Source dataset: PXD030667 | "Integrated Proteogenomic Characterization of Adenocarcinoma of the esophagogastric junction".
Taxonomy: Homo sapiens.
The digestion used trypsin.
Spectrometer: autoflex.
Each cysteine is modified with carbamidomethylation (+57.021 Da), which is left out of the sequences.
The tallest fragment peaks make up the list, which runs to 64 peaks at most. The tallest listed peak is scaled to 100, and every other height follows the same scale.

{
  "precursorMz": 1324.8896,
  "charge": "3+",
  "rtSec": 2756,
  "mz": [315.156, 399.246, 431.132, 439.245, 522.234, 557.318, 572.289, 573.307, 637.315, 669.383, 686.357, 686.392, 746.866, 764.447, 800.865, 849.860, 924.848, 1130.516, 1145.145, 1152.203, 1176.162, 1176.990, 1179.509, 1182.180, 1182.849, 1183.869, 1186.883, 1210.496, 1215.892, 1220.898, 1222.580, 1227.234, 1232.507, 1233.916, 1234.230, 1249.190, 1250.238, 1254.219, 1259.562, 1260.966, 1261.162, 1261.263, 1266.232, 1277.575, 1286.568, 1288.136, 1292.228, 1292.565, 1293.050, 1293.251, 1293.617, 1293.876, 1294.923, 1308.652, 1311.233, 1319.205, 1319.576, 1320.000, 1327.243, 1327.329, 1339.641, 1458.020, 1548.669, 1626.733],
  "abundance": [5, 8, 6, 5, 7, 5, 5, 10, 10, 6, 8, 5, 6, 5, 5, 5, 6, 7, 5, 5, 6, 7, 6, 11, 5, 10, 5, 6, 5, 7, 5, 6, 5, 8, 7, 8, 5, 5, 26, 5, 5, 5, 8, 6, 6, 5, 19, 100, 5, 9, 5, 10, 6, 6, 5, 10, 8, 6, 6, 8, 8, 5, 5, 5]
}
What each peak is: 557.32 y4, 686.36 y5, 572.29 y9++, 573.31 b5, 686.39 b6, 1458.02 y22-NH3++, 1292.23 precursor-H3PO4+++, 1319.21 precursor-NH3+++
Call: MVTLQLLNQQEQEKEES(ph)S(ph)S(ph)EEEEEKAEERPR, probability 45%; none of these, probability 55%
Observed mass: 3971.647 Da